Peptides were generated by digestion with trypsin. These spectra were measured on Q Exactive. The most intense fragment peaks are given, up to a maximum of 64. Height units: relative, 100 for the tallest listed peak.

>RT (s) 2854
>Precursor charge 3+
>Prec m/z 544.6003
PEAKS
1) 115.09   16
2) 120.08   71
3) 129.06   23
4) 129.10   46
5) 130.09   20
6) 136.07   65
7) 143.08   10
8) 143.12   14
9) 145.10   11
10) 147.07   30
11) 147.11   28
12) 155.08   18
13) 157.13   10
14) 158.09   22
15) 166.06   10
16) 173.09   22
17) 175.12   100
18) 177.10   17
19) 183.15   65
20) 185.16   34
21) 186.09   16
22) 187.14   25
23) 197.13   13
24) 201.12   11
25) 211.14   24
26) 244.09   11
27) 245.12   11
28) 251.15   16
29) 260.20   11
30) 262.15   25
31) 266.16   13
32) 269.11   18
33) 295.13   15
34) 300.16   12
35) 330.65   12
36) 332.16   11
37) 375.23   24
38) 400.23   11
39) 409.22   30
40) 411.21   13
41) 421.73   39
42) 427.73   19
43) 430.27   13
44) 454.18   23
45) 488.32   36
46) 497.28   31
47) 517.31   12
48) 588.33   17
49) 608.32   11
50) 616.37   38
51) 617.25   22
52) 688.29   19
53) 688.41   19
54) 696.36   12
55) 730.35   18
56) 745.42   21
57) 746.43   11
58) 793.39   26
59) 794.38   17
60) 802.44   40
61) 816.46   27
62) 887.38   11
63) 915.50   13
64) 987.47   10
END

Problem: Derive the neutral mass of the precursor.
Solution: 1630.779 Da, found by subtracting 1.00728 from the m/z and multiplying the difference by 3.

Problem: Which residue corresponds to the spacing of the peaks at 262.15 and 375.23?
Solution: Here the gap is 113.08, a match for leucine or isoleucine (L/I) with its residue mass of 113.08.

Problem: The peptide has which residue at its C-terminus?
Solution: Arginine (R).

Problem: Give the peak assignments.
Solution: y1 (175.12) | y2 (262.15) | y3 (375.23) | y4 (488.32) | y5 (616.37) | y6 (745.42) | y7 (816.46) | b2 (269.11) | b4 (454.18) | b5 (617.25) | b8 (887.38) | y1-NH3 (158.09) | y2-NH3 (245.12) | Imm-Y (136.07)

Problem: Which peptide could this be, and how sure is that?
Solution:
- MHGQYAQAEQLLSR, 0.99

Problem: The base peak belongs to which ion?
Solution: The annotation at m/z 175.12 is y1, which stands for the last residue (R), charge 1+.

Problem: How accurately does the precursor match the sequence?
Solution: Calc. m/z 544.6035, error -5.8 ppm.

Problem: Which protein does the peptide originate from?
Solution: Uncharacterized protein (NITMOv2_4807, A0A0K2GJP3), residues 120 to 133.